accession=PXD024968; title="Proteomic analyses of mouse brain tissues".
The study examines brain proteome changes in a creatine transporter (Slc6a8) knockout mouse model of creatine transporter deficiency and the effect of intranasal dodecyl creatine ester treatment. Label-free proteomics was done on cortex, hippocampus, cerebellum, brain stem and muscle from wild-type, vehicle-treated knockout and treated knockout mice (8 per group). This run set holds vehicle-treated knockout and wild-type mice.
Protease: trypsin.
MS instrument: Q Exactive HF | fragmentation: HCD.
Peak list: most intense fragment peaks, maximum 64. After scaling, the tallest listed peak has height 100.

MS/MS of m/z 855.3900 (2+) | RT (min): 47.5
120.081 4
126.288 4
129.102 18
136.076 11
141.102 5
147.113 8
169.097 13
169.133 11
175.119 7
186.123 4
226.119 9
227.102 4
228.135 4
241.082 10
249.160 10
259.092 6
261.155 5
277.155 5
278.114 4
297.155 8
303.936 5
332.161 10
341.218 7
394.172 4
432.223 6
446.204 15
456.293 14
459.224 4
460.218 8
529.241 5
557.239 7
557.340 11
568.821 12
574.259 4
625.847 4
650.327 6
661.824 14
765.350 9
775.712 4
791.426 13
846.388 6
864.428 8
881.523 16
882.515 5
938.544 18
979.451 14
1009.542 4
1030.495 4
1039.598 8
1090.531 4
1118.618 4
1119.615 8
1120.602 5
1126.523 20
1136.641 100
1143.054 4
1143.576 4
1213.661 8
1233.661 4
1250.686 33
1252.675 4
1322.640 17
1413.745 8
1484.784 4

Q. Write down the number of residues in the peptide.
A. 14 residues.

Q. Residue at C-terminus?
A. K (lysine).

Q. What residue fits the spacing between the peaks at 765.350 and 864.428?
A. Observed 99.078, residue mass 99.068, matched to valine (V).

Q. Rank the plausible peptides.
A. EEEPVFDVDSEMRK [0.99]

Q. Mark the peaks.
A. [(147.113, "y1"), (650.327, "y5"), (765.350, "y6"), (864.428, "y7"), (979.451, "y8"), (1126.523, "y9"), (1322.640, "y11"), (661.824, "y11++"), (259.092, "b2"), (129.102, "y1-H2O"), (241.082, "b2-H2O"), (846.388, "p-H2O++"), (120.081, "imm. F")]
Likely co-fragmented peptide: GAPAYNPTGPQVTPLAR [z=2] - y1 175.119, b3 226.119, b4 297.155, y4 456.293, b5 460.218, y5 557.340, b6 574.259, y8 881.523, y9 938.544, y11 1136.641, y12 1250.686, y13 1413.745, y14 1484.784